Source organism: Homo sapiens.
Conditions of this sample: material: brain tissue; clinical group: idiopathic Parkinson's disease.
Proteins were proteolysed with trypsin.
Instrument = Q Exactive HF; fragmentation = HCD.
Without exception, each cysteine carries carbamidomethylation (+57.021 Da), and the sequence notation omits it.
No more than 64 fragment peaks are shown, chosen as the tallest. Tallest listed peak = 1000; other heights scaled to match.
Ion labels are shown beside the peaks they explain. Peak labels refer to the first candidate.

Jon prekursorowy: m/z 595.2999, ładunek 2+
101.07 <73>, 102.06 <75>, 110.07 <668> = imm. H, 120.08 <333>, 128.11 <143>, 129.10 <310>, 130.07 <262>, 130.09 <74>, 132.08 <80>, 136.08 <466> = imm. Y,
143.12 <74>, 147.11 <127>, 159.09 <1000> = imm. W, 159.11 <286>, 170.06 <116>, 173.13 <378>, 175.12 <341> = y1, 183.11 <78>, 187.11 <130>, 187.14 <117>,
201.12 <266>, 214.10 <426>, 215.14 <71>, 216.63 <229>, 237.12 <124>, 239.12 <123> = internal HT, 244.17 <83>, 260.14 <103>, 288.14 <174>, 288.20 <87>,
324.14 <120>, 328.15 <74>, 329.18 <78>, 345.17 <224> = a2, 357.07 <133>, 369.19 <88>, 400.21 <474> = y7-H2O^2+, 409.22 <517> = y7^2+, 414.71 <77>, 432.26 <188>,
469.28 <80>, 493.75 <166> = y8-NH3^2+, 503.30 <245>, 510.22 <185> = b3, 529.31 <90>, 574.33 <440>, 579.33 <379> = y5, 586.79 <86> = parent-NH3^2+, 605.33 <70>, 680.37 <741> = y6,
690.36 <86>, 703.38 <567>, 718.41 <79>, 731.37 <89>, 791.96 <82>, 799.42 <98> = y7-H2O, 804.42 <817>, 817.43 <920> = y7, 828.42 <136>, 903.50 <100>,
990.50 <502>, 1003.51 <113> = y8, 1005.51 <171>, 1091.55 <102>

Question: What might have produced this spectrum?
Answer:
#1 WWHTGALYR - almost certain
Apparently also in the isolation window: VTWTEAAGSIR, charge 2, m/z 595.81; its peaks: b2 (201.12); y2 (288.20); y4 (432.26); y5 (503.30); y6 (574.33); y7 (703.38); y8 (804.42); y9 (990.50); y10 (1091.55)